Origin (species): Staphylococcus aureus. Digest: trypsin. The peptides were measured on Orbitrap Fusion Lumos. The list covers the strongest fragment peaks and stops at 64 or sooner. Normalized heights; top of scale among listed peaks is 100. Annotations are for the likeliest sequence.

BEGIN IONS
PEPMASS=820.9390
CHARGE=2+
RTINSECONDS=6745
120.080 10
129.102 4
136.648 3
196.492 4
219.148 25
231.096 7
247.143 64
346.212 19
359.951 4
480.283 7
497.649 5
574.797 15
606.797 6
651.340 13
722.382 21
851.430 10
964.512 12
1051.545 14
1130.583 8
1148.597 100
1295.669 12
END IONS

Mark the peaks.
480.28: y4 | 651.34: y6 +GN | 722.38: y7 +A | 851.43: y8 +E | 964.51: y9 +L | 1051.55: y10 +S | 1148.60: y11 +P | 574.80: y11++ | 1295.67: y12 +F | 247.14: b2 +VF | 346.21: b3 +V | 129.10: y1-H2O | 1130.58: y11-H2O | 219.15: a2 | 120.08: Imm-F

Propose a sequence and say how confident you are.
VFVFPSLEAGNIGYK
Estimated confidence: very strong, 99%
Also possible: nothing close